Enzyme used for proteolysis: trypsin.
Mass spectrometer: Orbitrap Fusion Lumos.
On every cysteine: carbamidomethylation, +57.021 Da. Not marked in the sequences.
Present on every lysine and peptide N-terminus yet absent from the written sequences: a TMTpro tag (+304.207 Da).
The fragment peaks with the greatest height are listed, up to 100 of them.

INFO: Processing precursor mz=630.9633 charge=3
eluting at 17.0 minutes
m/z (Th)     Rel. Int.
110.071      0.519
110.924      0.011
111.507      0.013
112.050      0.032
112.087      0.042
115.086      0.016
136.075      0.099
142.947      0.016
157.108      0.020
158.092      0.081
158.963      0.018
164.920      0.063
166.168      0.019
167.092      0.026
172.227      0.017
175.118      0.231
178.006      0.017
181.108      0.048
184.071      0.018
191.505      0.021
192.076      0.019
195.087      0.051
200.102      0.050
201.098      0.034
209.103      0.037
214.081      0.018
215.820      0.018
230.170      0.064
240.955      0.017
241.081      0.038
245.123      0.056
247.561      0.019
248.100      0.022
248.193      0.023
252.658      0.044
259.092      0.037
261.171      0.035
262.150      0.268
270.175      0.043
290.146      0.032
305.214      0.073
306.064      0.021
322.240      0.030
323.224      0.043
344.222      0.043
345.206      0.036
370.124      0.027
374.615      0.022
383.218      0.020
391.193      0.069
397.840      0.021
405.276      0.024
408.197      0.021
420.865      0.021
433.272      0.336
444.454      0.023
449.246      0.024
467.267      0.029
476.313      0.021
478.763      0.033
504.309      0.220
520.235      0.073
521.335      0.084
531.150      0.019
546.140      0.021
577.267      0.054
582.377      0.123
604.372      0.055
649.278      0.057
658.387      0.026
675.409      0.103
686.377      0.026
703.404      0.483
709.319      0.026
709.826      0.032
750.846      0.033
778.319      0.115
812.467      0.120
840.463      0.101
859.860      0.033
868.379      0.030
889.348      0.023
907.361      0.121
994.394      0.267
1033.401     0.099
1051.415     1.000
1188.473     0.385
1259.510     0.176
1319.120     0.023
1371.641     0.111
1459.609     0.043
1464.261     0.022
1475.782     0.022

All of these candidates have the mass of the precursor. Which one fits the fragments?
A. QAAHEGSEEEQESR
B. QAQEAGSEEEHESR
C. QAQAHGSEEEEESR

The answer is QAQAHGSEEEEESR, option C.

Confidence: 99%
Marked peaks: immonium H (110.07), immonium R-NH3 (112.09), y1-H2O (157.11), y1-NH3 (158.09), internal HG-CO (167.09), y1 (175.12), internal AH-CO (181.11), internal HG (195.09), internal AQ (200.10), internal AH (209.10), internal EE-H2O (241.08), y2-NH3 (245.12), internal EE (259.09), y2 (262.15), cleaved tag (305.21), y3 (391.19), a1 (405.28), internal AQAH (408.20), b1 (433.27), b6^2+ (449.25), a2 (476.31), b2 (504.31), y4 (520.24), a3 (604.37), y5 (649.28), a4 (675.41), b4-NH3 (686.38), b4 (703.40), b11^2+ (750.85), y6 (778.32), a5 (812.47), b5 (840.46), y7-H2O (889.35), y7 (907.36), y8 (994.39), y9-H2O (1033.40), y9 (1051.42), y10 (1188.47), y11 (1259.51), b10 (1371.64)